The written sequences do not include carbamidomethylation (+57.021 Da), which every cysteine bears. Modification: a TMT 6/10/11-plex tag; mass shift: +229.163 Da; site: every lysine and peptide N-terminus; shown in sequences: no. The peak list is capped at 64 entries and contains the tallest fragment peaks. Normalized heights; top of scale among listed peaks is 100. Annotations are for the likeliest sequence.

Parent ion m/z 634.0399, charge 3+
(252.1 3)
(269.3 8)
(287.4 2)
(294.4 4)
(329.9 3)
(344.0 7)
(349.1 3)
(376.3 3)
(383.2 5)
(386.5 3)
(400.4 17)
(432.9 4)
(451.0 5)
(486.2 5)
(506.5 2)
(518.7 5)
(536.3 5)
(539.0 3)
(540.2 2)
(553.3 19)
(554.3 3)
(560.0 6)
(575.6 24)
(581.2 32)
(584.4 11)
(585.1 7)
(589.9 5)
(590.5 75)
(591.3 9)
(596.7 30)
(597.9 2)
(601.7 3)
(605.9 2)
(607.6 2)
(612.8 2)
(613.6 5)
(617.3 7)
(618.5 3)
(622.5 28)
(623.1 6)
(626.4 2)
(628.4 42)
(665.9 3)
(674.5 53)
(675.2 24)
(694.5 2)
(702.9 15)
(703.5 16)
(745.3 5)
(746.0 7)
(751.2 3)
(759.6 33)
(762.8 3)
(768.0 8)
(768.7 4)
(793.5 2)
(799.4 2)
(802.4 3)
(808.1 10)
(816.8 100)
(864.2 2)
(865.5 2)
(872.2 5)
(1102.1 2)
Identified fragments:
816.8: b11++
590.5: b12+++
674.5: b8++
628.4: precursor-H2O+++
759.6: b10++
553.3: y5+
400.4: b3++
702.9: b9++
269.3: y2+
560.0: b6++
383.2: y3+
536.3: y5-NH3+
554.3: y5+ isotope
Assignment: KVITAFNDGLNHL, probability 0.99
Mods: only the fixed ones | Theoretical neutral mass: 1899.0984 Da | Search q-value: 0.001 | Measured neutral mass: 1899.098 Da | Specificity: one end was not made by the enzyme | Order not shown by the fragments: K1-I3, T4-F6, N7-D8

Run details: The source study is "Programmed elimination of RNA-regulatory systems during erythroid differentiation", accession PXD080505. The study's record names Homo sapiens and Mus musculus. The sample: material: sorted blood reticulocytes; method: TMT multiplexed, SPS-MS3 with FAIMS; fraction: BPRP fraction 07. Protease used: trypsin. Which fragmentation method? CID. The fragment scans are low resolution (about ±0.5 m/z).